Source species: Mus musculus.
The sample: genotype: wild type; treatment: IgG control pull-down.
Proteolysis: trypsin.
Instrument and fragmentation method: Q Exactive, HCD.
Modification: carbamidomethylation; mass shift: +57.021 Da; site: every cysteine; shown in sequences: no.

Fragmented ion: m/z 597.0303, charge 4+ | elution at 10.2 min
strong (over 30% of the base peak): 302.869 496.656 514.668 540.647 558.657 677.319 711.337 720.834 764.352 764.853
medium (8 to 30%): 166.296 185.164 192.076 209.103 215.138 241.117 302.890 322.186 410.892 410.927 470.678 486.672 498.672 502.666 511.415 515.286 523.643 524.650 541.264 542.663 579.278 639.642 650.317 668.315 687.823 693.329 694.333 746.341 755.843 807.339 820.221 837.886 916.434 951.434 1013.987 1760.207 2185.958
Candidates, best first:
1. AHLSSSQFSSGSQSSRDVTSSSR | probable
PTMs: none
Theoretical neutral mass: 2384.0953 Da
Cleavages seen: 7 of 22
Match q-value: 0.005
Source protein: Keratin, type I cytoskeletal 14 (KRT14, P02533)
Protein positions: 424-446
Organism: Homo sapiens
Measured neutral mass: 2384.092 Da
Termini: one end was not made by the enzyme
Fragment annotation: 209.103: b2, 322.186: b3, 541.264: y10^2+, 668.315: y13-H2O^2+, 677.319: y13^2+, 693.329: b7-H2O, 711.337: b7, 720.834: y14^2+, 755.843: y15-NH3^2+, 764.352: y15^2+, 764.853: y15^2+ M+1, 837.886: y16^2+